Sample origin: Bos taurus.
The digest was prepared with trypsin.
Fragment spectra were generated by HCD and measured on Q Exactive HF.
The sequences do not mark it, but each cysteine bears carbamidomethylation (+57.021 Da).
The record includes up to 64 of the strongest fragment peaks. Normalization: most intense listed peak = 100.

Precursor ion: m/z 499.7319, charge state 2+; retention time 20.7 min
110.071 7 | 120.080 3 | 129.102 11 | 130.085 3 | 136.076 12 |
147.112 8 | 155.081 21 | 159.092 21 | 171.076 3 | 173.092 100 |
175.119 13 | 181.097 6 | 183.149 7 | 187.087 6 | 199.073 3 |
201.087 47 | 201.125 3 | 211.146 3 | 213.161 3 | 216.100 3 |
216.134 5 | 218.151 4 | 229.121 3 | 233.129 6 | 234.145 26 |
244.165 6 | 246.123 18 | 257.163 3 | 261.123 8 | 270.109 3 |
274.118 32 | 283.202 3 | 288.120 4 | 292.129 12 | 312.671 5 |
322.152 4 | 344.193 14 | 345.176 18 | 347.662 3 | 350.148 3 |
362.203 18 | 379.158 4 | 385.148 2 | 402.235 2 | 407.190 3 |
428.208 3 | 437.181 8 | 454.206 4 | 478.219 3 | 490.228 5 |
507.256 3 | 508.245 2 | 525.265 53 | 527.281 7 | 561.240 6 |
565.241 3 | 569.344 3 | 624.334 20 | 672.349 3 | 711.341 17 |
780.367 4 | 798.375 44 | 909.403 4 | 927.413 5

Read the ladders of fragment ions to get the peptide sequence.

The neutral mass of the precursor (m/z 499.7319, 2+) is 997.449 Da.

y ions in order from the C-terminus, measured from water plus a proton (19.018):
y1 147.112: +128.094 = K
y2 234.145: +87.033 = S
y3 362.203: +128.058 = Q
y4 525.265: +163.062 = Y
y5 711.341: +186.076 = W
y6 798.375: +87.034 = S
y7 927.413: +129.038 = E
Delta mass, final y ion to intact peptide (MH+): 71.04 = A

b ladder from the N-terminus, baseline proton = 1.007:
b2 201.087: +200.080 = a gap consistent with A + E
b3 288.120: +87.033 = S

The matching peptide is AESWYQSK; 997.451 Da is its calculated mass.

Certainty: very strong
Ions assigned:
173.092 a2
525.265 y4
201.087 b2
798.375 y6
274.118 SW internal
234.145 y2
159.092 imm. W
246.123 SW-CO internal
345.176 y3-NH3
362.203 y3
711.341 y5
344.193 y3-H2O
136.076 imm. Y
292.129 YQ internal
129.102 y1-H2O
147.112 y1
437.181 SWY internal
216.134 y2-H2O
927.413 y7
322.152 WY-CO internal
379.158 YQS internal
288.120 b3
780.367 y6-H2O
909.403 y7-H2O
130.085 y1-NH3
270.109 b3-H2O
565.241 SWYQ internal
347.662 y5-NH3++
350.148 WY internal
507.256 y4-H2O
508.245 y4-NH3